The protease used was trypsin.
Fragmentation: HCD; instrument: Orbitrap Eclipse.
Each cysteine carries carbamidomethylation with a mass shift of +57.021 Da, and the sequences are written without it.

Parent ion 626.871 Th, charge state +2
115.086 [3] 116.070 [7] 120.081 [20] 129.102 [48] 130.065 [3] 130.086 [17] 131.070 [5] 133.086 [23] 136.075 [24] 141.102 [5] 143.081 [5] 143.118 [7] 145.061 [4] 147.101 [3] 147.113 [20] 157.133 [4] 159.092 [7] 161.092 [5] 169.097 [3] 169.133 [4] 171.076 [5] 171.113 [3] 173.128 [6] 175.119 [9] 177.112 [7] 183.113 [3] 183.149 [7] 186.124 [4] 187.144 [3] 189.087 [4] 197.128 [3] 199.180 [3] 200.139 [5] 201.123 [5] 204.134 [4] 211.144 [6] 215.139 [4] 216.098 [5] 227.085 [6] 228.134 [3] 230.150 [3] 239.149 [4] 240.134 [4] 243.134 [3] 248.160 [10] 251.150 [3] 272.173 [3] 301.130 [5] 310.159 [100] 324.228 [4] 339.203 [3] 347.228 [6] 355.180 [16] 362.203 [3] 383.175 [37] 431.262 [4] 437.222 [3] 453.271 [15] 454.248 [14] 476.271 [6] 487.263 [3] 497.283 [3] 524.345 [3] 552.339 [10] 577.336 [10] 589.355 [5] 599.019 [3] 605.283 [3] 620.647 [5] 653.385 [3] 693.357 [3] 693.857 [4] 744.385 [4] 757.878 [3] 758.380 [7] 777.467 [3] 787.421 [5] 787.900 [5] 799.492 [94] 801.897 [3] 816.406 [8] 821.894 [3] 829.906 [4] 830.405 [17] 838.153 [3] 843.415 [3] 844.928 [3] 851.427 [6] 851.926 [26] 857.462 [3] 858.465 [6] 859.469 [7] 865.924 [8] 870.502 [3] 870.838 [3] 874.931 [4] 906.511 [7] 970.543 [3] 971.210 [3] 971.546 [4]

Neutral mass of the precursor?
1251.727 Da, i.e. (m/z − 1.00728) × 2.

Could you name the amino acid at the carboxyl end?
K, that is, lysine.

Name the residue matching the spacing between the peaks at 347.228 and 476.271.
The two peaks differ by 129.043; this matches glutamate (E), residue mass 129.043.

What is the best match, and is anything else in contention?
VK[+226.0776]PLLEVTK
Conf.: 0.90
Close rivals: n/a

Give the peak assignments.
147.11 -> y1, 248.16 -> y2, 347.23 -> y3, 476.27 -> y4, 589.36 -> y5, 799.49 -> y7, 577.34 -> y8++, 454.25 -> b2, 777.47 -> b5, 906.51 -> b6, 129.10 -> y1-H2O, 130.09 -> y1-NH3, 230.15 -> y2-H2O, 437.22 -> b2-NH3, 324.23 -> int. PLL, 453.27 -> int. PLLE, 552.34 -> int. PLLEV, 653.39 -> int. PLLEVT

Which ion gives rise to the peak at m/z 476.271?
The ion y4 accounts for m/z 476.271: the last 4 residues (EVTK), charge 1+.

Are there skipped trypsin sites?
Zero missed sites.